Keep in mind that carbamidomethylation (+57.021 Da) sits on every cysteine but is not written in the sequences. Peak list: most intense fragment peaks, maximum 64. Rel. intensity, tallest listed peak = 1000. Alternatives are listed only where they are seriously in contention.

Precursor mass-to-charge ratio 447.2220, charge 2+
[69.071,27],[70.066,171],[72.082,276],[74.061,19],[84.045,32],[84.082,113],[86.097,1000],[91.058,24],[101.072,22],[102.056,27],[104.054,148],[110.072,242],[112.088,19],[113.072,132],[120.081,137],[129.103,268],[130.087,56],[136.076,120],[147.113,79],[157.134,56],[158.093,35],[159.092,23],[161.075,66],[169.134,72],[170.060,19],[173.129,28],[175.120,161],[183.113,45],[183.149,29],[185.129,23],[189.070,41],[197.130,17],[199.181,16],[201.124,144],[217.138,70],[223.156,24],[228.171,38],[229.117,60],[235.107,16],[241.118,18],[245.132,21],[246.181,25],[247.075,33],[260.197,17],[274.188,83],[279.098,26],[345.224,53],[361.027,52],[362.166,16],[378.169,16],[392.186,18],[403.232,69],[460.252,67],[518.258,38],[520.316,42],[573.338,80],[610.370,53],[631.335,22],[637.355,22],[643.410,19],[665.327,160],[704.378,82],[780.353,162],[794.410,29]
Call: IDFDEVR
Posterior probability: 0.99
PTMs: none; Precursor mass error: +0.4 ppm; Share of listed intensity explained: 47%; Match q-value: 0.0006; Protein match: Serine hydroxymethyltransferase (glyA3, A0ABY3YZP1); Location: 156-162; Residues the ladder does not order: none
Peak labels:
  72.082 imm(V)
  84.045 imm(E-18)
  86.097 imm(L/I)
  102.056 imm(E)
  112.088 imm(R-17)
  120.081 imm(F)
  158.093 y1-17
  175.120 y1
  201.124 a2
  229.117 b2
  274.188 y2
  403.232 y3
  518.258 y4
  665.327 y5
  780.353 y6

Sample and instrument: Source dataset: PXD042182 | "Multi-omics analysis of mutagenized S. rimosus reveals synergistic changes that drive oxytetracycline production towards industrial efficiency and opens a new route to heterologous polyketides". The sample under study is from Streptomyces rimosus subsp. rimosus. Conditions of this sample: material: cells. Digestion protease: trypsin. Which instrument? Q Exactive HF. The peak lists were processed by MaxQuant, which moves fragments of known charge to their 1+ m/z.